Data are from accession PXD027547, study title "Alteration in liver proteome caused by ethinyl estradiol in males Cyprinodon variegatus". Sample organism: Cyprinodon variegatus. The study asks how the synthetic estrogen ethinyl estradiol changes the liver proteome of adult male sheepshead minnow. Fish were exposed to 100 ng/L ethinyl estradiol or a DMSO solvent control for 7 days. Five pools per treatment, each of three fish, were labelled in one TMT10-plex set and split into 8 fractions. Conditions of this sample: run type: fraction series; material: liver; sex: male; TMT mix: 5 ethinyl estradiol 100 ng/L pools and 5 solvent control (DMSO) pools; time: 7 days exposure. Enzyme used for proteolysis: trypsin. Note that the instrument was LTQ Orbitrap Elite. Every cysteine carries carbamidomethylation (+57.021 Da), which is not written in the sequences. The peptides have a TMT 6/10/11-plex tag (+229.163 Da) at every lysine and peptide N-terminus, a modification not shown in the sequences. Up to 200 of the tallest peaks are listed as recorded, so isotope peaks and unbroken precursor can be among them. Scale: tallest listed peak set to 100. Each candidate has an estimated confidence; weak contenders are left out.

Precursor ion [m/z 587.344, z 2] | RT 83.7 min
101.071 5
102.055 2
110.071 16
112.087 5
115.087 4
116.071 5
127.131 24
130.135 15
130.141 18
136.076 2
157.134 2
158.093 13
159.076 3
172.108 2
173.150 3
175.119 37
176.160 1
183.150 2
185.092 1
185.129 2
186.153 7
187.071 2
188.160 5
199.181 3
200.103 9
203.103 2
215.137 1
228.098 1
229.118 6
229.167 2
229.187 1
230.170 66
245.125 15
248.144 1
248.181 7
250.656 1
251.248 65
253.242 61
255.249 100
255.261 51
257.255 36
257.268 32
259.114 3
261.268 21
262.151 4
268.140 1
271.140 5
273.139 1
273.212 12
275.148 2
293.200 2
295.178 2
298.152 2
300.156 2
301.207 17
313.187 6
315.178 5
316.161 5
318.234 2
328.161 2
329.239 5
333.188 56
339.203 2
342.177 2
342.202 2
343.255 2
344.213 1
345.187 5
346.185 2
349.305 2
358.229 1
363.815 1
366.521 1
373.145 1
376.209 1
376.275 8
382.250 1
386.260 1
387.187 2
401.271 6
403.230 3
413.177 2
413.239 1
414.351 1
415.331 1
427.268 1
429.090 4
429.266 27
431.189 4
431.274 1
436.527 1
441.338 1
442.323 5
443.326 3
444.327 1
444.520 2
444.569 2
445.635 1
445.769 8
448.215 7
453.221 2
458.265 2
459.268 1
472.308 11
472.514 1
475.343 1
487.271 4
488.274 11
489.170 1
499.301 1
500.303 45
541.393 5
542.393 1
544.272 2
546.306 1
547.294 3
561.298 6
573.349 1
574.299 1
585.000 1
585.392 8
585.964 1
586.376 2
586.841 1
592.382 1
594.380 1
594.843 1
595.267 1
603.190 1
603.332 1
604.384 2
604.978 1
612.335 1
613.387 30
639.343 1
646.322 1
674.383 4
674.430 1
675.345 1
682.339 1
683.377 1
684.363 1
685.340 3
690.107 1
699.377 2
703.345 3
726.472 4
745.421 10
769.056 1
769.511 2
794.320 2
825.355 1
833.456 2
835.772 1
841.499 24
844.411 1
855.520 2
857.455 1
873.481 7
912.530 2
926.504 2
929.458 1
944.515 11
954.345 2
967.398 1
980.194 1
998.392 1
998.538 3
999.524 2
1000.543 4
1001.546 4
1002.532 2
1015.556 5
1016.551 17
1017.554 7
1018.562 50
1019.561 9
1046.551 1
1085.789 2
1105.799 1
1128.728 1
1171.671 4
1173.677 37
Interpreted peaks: 175.119: y1, 262.151: y2, 333.188: y3, 448.215: y4, 561.298: y5, 674.383: y6, 745.421: y7, 873.481: y8, 301.207: b1, 429.266: b2, 500.303: b3, 613.387: b4, 726.472: b5, 841.499: b6, 912.530: b7, 158.093: y1-NH3, 245.125: y2-NH3, 315.178: y3-H2O, 316.161: y3-NH3, 431.189: y4-NH3, 544.272: y5-NH3, 273.212: a1, 401.271: a2, 472.308: a3, 585.392: a4, 1173.677: precursor, 300.156: internal LDA, 313.187: internal QAI, 342.202: internal ILD, 387.187: internal LDAS, 413.239: internal AILD, 101.071: immonium Q, 112.087: immonium R-NH3, 230.170: cleaved tag, 127.131: tag reporter, 130.135: tag reporter, 130.141: tag reporter
Ranked matches:
1) AQAILDASR	very strong, 99%
Modifications: only the fixed ones
Formula: C47[13C]4H89N14[15N]O16
Backbone bonds with an ion: 8 of 8
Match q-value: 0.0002
Precursor neutral mass: 1172.673 Da